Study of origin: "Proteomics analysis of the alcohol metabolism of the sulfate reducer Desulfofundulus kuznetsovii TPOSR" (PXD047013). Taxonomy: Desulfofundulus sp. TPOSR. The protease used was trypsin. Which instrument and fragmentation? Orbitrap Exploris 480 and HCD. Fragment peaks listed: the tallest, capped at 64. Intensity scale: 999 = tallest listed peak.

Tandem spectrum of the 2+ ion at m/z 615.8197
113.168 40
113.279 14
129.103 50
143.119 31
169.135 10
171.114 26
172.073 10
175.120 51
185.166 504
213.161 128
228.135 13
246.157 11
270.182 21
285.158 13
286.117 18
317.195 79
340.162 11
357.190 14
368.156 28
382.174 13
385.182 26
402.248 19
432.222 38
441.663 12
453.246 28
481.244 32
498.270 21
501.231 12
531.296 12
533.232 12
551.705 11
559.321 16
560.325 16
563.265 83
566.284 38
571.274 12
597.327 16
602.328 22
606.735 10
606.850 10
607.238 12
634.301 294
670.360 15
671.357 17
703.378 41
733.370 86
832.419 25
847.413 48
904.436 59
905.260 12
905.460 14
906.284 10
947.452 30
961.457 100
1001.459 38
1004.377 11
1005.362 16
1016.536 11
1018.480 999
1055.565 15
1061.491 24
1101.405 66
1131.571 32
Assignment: VLGGGNVAMDAAR 0.50; else VIGGGNVAMDAAR 0.50
Measured neutral mass: 1229.625 Da
Identified fragments (first sequence):
143.12 → internal LG-CO
171.11 → internal LG
172.07 → internal GN
175.12 → y_1
185.17 → a_2
213.16 → b_2
228.14 → internal LGG
246.16 → y_2
270.18 → b_3
285.16 → internal NVA
286.12 → internal GGGN
317.20 → y_3
432.22 → y_4
481.24 → b_6-NH3
498.27 → b_6
501.23 → y_11-NH3 2+
563.27 → y_5
566.28 → y_12 2+
634.30 → y_6
733.37 → y_7
847.41 → y_8
904.44 → y_9
961.46 → y_10
1001.46 → y_11-NH3
1018.48 → y_11
1131.57 → y_12